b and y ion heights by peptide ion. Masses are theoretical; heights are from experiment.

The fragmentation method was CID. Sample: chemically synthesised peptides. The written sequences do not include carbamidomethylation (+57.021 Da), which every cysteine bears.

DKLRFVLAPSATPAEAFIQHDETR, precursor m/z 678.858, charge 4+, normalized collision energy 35
203.108:1 "y3 2+",
244.129:1 "b2",
257.161:1 "b4 2+",
262.456:1 "y6 3+",
276.167:4 "y2",
291.517:1 "b7 3+",
300.151:1 "y7 3+",
315.196:1 "b8 3+",
329.151:1 "y5 2+",
330.695:1 "b5 2+",
347.547:1 "b9 3+",
349.174:1 "y8 3+",
357.213:2 "b3",
376.557:1 "b10 3+",
380.229:3 "b6 2+",
393.180:1 "y6 2+",
405.209:2 "y3",
415.867:4 "y10 3+",
436.771:3 "b7 2+",
439.546:1 "y11 3+",
449.723:2 "y7 2+",
466.270:1 "b13 3+",
472.290:29 "b8 2+",
505.579:2 "y13 3+",
513.314:1 "b4",
520.236:1 "y4",
520.816:3 "b9 2+",
523.257:1 "y8 2+",
529.258:1 "y14 3+",
556.642:1 "b16 3+",
558.269:1 "y15 3+",
558.775:2 "y9 2+",
564.332:4 "b10 2+",
599.851:9 "b11 2+",
605.665:1 "b17 3+",
623.297:2 "y10 2+",
643.359:2 "b18 3+",
650.375:21 "b12 2+",
657.295:6 "y5",
658.815:5 "y11 2+",
660.383:3 "b5",
698.901:2 "b13 2+",
707.341:46 "y12 2+",
731.732:2 "b20 3+",
757.865:18 "y13 2+",
759.451:9 "b6",
770.074:2 "b21 3+",
785.354:5 "y6",
786.073:3 "y21 3+",
793.384:13 "y14 2+",
798.941:2 "b15 2+",
834.459:3 "b16 2+",
836.900:20 "y15 2+",
846.771:1 "b23 3+",
866.466:1 "y23 3+",
872.535:8 "b7",
885.426:100 "y16 2+",
898.438:3 "y7",
907.994:3 "b17 2+",
920.945:12 "y17 2+",
943.572:39 "b8",
964.536:1 "b18 2+",
977.487:4 "y18 2+",
1028.565:1 "b19 2+",
1040.625:1 "b9",
1045.506:1 "y8",
1100.555:1 "y20 2+",
1116.543:1 "y9",
1127.657:1 "b10",
1154.608:1 "b21 2+",
1178.606:1 "y21 2+",
1198.694:1 "b11",
1245.586:1 "y10",
1269.653:1 "b23 2+",
1299.742:1 "b12",
1316.623:1 "y11",
1413.676:1 "y12",
1514.723:1 "y13",
1585.760:1 "y14",
1596.874:1 "b15",
1667.911:1 "b16",
1672.792:1 "y15"

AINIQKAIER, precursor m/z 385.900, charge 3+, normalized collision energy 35
175.119:1 "y1",
185.128:7 "b2",
209.126:1 "y3 2+",
244.645:1 "y4 2+",
299.171:1 "b3",
304.162:2 "y2",
308.692:1 "y5 2+",
334.708:2 "b6 2+",
370.227:2 "b7 2+",
372.722:2 "y6 2+",
412.255:1 "b4",
417.246:3 "y3",
426.769:1 "b8 2+",
429.264:4 "y7 2+",
486.285:100 "y8 2+",
488.283:2 "y4",
491.290:1 "b9 2+",
540.314:1 "b5",
542.827:2 "y9 2+",
616.378:1 "y5",
668.409:1 "b6",
739.446:1 "b7",
744.436:1 "y6",
857.520:1 "y7"

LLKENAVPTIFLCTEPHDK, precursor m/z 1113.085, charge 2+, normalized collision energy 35
355.270:1 "b3",
399.199:1 "y3",
484.313:3 "b4",
496.251:9 "y4",
540.327:1 "b10 2+",
598.356:2 "b5",
625.294:3 "y5",
669.393:3 "b6",
670.403:1 "b12 2+",
680.832:1 "y11 2+",
726.342:2 "y6",
729.358:1 "y12 2+",
750.418:8 "b13 2+",
768.461:34 "b7",
814.411:1 "y14 2+",
865.514:3 "b8",
871.433:1 "y15 2+",
886.372:6 "y7",
935.954:2 "y16 2+",
966.562:8 "b9",
982.519:3 "b17 2+",
999.456:10 "y8",
1000.001:10 "y17 2+",
1040.033:10 "b18 2+",
1056.543:3 "y18 2+",
1079.646:12 "b10",
1146.525:16 "y9",
1226.714:3 "b11",
1259.609:2 "y10",
1339.798:3 "b12",
1360.657:2 "y11",
1457.709:100 "y12",
1499.829:2 "b13",
1556.778:10 "y13",
1600.877:1 "b14",
1627.815:5 "y14",
1729.919:7 "b15",
1741.858:3 "y15",
1826.972:1 "b16",
1870.900:4 "y16",
1964.031:1 "b17"